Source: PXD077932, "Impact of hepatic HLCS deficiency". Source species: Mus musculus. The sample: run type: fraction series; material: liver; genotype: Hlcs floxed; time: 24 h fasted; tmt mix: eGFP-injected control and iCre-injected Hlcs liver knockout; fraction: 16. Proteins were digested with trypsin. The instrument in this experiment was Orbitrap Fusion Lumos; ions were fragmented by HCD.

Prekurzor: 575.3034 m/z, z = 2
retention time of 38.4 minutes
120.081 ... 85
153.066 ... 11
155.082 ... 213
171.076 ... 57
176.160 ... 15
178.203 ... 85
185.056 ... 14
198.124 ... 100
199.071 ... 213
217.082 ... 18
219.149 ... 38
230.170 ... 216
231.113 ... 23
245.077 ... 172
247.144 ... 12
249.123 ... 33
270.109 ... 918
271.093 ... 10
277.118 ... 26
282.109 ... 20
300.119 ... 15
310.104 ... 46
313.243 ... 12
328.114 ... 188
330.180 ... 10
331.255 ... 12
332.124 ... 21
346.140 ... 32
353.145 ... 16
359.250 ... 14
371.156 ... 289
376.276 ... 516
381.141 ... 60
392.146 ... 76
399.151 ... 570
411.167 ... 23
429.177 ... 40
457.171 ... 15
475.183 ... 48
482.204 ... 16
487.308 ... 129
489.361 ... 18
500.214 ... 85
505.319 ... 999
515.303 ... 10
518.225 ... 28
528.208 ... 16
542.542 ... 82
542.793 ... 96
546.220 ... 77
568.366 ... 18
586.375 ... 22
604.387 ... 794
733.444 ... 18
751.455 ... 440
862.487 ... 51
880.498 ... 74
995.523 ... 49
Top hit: FEDGPDLK(tmt) (0.95)
Mods: a TMT 6/10/11-plex tag on K8; Molecular formula: C49[13C]4H81N10[15N]O17; Mass error: +0.5 ppm; Bond coverage: 5 of 7; From protein: Sorting nexin-7 (Snx7, Q9CY18); Position in protein: 23-30; Order not shown by the fragments: F1-E2, G4-P5
Peak labels:
270.109	int(DGP)
604.387	y3
399.151	int(EDGP)
376.276	y1
230.170	tag ion
120.081	immonium F
546.220	b5
392.146	b3
249.123	a2
518.225	a5
277.118	b2
586.375	y3-H2O
489.361	y2
528.208	b5-H2O
359.250	y1-NH3